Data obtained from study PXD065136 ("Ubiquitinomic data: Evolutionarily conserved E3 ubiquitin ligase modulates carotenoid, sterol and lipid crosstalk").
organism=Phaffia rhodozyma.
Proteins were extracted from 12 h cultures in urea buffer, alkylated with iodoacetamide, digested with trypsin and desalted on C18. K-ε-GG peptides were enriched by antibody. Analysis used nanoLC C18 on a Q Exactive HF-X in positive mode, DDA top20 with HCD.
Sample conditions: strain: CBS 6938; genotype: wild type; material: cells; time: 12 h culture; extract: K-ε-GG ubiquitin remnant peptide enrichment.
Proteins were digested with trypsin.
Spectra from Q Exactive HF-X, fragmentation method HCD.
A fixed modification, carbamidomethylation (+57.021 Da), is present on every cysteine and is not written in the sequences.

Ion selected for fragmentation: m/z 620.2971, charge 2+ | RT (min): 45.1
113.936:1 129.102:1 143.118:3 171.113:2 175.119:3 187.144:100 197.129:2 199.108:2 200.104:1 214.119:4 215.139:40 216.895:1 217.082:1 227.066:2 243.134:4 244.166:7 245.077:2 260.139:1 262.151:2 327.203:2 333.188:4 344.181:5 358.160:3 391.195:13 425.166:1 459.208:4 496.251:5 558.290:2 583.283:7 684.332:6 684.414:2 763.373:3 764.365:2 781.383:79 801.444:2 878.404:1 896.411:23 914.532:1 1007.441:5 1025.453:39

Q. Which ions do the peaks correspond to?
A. 171.113 -> int PT-CO | 175.119 -> y1 | 187.144 -> a2 | 197.129 -> b2-H2O | 199.108 -> int PT | 215.139 -> b2 | 217.082 -> int ED-CO | 227.066 -> int ED-H2O | 243.134 -> int LE | 245.077 -> int ED | 262.151 -> y2 | 333.188 -> y3 | 344.181 -> b3 | 358.160 -> int LED | 391.195 -> y7++ | 459.208 -> b4 | 496.251 -> y4 | 583.283 -> y5 | 684.332 -> y6 | 763.373 -> y7-H2O | 781.383 -> y7 | 878.404 -> y8-H2O | 896.411 -> y8 | 1007.441 -> y9-H2O | 1025.453 -> y9

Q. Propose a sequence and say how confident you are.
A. TLEDPTSYASR
Certainty: 0.99
Close rivals: none found